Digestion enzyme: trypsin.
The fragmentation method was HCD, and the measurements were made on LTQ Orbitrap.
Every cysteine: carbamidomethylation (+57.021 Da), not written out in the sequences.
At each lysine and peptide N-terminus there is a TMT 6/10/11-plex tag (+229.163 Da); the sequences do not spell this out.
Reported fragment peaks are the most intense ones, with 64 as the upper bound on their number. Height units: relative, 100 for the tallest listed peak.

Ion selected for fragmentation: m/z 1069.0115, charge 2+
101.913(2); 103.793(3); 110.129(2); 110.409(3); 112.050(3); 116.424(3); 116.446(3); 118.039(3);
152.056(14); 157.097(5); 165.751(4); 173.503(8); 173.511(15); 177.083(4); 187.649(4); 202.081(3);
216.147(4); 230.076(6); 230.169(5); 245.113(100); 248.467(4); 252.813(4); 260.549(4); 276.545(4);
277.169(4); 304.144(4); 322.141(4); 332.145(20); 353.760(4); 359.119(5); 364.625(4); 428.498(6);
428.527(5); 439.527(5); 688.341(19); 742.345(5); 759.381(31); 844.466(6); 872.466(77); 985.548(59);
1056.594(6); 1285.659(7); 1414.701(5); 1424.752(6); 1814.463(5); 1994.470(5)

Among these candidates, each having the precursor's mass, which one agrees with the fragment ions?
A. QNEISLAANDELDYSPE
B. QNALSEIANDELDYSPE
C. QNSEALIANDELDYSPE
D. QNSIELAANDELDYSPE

QNSEALIANDELDYSPE (C).

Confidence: firm
Ions assigned: 245.113 y2; 332.145 y3; 688.341 b4; 759.381 b5; 872.466 b6; 985.548 b7; 1056.594 b8; 1285.659 b10; 1414.701 b11; 844.466 a6; 202.081 int(NS); 230.076 int(ND); 359.119 int(NDE); 230.169 whole tag